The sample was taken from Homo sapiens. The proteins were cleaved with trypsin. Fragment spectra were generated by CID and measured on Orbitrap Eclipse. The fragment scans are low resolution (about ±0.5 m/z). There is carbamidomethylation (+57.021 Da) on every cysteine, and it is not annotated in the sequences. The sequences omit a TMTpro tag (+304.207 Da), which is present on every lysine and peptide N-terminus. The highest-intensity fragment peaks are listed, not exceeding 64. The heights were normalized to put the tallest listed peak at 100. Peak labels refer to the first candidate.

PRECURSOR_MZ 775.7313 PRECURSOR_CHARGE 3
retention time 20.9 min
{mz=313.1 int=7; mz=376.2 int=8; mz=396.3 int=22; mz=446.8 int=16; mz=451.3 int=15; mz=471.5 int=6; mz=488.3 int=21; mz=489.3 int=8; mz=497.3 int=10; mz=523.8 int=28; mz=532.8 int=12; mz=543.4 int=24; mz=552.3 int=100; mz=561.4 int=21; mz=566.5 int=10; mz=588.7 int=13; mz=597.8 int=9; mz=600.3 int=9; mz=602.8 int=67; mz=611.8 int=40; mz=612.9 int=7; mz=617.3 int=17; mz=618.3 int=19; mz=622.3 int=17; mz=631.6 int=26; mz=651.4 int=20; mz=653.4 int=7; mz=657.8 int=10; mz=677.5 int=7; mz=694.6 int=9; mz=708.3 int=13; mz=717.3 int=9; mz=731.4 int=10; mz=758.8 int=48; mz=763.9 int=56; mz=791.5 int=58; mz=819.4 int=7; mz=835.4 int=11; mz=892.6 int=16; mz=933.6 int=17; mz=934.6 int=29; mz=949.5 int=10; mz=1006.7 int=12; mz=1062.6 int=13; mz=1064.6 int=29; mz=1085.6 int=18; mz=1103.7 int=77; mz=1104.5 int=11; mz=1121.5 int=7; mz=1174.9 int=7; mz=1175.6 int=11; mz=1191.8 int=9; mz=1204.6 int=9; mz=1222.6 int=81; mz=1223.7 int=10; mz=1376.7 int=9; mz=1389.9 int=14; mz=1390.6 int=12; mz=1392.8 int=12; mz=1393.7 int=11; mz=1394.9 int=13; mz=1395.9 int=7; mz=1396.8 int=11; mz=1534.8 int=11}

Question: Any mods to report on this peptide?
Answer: Negative.

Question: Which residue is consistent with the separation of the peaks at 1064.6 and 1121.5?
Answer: The gap comes to 56.9. The residue that fits is glycine (G), residue mass 57.0.

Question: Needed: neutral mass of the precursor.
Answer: 2324.172 Da, the result of (m/z minus 1.00728) times 3.

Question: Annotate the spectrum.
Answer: 376.2 b1, 396.3 y5++, 446.8 y6++ or b7++, 451.3 y1, 552.3 b10-H2O++ or y9++, 561.4 b10++, 566.5 y2, 602.8 y10++ or b11-H2O++, 611.8 b11++, 622.3 y11-H2O++, 631.6 y11++, 651.4 b12-H2O++, 694.6 y4, 717.3 b14++ or y13++, 758.8 b15-H2O++, 791.5 y5, 835.4 b6, 892.6 y6, 949.5 y7, 1006.7 y8, 1064.6 b9, 1085.6 y9-H2O, 1103.7 y9, 1121.5 b10, 1204.6 y10 or b11-H2O, 1222.6 b11, 1223.7 b11 13C, 1376.7 b13, 1534.8 b15

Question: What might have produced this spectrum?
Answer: AEGDSAGTAGTPGGTPAGDK 99%

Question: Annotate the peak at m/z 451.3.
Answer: Ion: y1. m/z: 451.3. Corresponds to the last residue (K), charge 1+.

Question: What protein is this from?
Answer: SWI/SNF-related matrix-associated actin-dependent regulator of chromatin subfamily D member 2 (SMARCD2, Q92925), residues 207 to 226.

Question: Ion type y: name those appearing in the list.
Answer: y1, y2, y4, y5, y6, y7, y8, y9 and y11.

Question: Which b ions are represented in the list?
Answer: b1, b6, b9, b10, b11, b13 and b15.